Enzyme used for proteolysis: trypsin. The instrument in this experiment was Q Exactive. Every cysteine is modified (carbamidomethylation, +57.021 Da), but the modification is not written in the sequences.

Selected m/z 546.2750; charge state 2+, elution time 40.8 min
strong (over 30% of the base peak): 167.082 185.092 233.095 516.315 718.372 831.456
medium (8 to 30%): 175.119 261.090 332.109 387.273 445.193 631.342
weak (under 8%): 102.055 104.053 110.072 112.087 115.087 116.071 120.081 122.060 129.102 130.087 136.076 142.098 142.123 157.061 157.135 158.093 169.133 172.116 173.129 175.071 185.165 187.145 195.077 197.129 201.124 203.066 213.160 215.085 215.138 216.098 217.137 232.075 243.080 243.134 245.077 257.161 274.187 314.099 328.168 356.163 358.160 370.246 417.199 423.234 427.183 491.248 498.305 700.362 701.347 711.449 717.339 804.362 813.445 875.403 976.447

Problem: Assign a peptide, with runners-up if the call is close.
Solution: EMISDELVR (near certain, 99%)

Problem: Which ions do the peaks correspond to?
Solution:
mz,ion
102.055,a1+
104.053,immonium M
112.087,immonium R-NH3
158.093,y1-NH3+
173.129,internal IS-CO
175.071,internal SD-CO
175.119,y1+
185.165,internal LV-CO
201.124,internal IS
203.066,internal SD
213.160,internal LV
215.138,internal EL-CO
233.095,a2+
243.080,b2-H2O+
243.134,internal EL
245.077,internal DE
257.161,y2-NH3+
261.090,b2+
274.187,y2+
314.099,internal SDE-H2O
332.109,internal SDE
356.163,b3-H2O+
358.160,internal DEL
370.246,y3-NH3+
387.273,y3+
445.193,internal ISDE
498.305,y4-H2O+
516.315,y4+
631.342,y5+
700.362,y6-H2O+
701.347,y6-NH3+
718.372,y6+
813.445,y7-H2O+
831.456,y7+